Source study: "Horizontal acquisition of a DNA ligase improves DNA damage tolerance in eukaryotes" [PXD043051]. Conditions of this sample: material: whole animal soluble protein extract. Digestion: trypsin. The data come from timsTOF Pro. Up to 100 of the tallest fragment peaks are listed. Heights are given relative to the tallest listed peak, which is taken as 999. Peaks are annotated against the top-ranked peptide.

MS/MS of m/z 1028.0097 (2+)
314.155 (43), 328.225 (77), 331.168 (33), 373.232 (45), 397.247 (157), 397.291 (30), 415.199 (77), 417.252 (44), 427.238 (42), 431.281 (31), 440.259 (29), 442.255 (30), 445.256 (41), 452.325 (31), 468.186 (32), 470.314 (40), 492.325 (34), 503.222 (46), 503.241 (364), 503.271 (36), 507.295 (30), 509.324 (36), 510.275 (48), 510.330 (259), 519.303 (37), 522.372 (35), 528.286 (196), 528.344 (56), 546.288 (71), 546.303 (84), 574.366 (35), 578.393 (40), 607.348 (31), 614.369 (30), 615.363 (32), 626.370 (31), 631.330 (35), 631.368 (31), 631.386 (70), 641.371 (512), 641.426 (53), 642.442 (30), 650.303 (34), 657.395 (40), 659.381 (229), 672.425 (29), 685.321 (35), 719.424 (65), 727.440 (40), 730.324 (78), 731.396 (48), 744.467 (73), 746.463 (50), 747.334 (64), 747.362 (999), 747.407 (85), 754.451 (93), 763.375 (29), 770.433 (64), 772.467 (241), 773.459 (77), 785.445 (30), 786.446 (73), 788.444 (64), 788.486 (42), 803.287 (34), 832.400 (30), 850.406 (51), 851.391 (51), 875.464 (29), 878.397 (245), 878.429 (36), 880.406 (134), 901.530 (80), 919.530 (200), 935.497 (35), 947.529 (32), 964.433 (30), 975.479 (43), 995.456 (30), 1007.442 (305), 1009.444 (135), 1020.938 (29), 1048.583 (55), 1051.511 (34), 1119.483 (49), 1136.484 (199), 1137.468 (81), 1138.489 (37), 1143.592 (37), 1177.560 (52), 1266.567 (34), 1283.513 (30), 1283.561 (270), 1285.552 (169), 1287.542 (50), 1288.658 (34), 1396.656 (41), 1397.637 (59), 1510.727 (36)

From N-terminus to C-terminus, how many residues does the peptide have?
17 residues.

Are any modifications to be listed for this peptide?
The answer is yes: carbamidomethylation on C15.

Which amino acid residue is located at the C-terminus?
Arginine [R].

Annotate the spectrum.
y4	503.241
y5	650.303
y6	747.362
y7	878.397
y8	1007.442
y9	1136.484
y10	1283.561
y11	1396.656
b3	328.225
b5	546.303
b6	659.381
b7	772.467
b8	919.530
b9	1048.583
y6-NH3	730.324
b5-H2O	528.286
b6-H2O	641.371
b7-H2O	754.451
b8-H2O	901.530
a6	631.386
a7	744.467

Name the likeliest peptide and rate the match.
TLLMSLLFEEMPFPC(cam)AR (confidence 0.99)

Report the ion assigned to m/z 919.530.
The ion observed at m/z 919.530 is b8. It represents the first 8 residues (TLLMSLLF), charge 1+.

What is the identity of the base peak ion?
The ion at m/z 747.362 is y6, corresponding to the last 6 residues (PFPCAR), charge 1+.

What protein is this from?
HECT-type E3 ubiquitin transferase (JYZ213_LOCUS19605, A0A814LRF8, Adineta steineri), residues 3127 to 3143; the same sequence is also encoded elsewhere (other genes: 7).

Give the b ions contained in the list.
b3, b5, b6, b7, b8 and b9.